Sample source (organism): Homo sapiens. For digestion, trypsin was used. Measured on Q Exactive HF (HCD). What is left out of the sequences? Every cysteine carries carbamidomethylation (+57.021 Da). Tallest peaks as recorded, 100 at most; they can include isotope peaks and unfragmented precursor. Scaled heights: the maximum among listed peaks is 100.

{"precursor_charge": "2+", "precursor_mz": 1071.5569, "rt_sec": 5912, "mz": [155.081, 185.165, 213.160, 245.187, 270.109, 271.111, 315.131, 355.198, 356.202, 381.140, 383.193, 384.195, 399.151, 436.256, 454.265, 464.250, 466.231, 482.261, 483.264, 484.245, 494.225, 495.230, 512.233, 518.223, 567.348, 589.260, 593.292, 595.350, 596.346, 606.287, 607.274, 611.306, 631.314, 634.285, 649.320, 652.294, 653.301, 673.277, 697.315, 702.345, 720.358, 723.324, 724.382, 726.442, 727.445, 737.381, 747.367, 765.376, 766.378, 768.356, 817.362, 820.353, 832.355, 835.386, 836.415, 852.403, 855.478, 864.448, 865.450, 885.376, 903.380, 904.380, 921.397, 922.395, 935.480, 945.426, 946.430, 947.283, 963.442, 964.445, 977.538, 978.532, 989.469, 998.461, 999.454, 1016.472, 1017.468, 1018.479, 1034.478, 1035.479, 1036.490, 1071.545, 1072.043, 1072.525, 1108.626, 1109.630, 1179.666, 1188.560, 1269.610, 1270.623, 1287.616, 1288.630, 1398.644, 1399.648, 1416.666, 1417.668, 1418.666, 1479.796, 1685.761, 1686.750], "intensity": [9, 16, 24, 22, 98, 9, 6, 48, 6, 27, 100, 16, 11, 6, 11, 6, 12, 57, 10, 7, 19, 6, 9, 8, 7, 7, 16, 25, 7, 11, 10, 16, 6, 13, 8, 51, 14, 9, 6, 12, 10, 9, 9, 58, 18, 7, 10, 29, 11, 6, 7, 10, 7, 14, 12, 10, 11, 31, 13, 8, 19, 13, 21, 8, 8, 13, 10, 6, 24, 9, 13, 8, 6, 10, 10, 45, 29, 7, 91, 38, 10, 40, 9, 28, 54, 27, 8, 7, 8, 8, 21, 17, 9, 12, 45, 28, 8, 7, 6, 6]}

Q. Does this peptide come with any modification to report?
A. Nope.

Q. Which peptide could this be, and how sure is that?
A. ITFTGEADQAPGVEPGDIVLL
Probability: 99%

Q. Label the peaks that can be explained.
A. y2 at 245.187, int(PGD) at 270.109, int(PGD) M+1 at 271.111, int(ADQ) at 315.131, int(PGVE) at 383.193, int(PGVE) M+1 at 384.195, int(EPGD) at 399.151, int(PGDIV) at 482.261, int(PGDIV) M+1 at 483.264, int(PGDIVL) at 595.350, b6-H2O at 631.314, b6 at 649.320, b7-H2O at 702.345, b7 at 720.358, y7 at 726.442, y7 M+1 at 727.445, b8 at 835.386, y8 at 855.478, b9-H2O at 945.426, b9-H2O M+1 at 946.430, b9 at 963.442, b9 M+1 at 964.445, b10-H2O at 1016.472, b10-H2O M+1 at 1017.468, b10-H2O M+2 at 1018.479, b10 at 1034.478, b10 M+1 at 1035.479, b10 M+2 at 1036.490, y11 at 1108.626, y11 M+1 at 1109.630, y12 at 1179.666, b12 at 1188.560, b13-H2O at 1269.610, b13-H2O M+1 at 1270.623, b13 at 1287.616, b13 M+1 at 1288.630, b14-H2O at 1398.644, b14-NH3 at 1399.648, b14 at 1416.666, b14 M+1 at 1417.668, b14 M+2 at 1418.666, b17 at 1685.761, b17 M+1 at 1686.750

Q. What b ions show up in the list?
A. b6, b7, b8, b9, b10, b12, b13, b14 and b17.

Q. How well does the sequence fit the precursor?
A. Computed m/z 1071.5519, giving +4.7 ppm error.

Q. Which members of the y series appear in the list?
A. y2, y7, y8, y11 and y12.

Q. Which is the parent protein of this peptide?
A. DnaJ homolog subfamily A member 2 (DNAJA2, O60884), residues 231 to 251.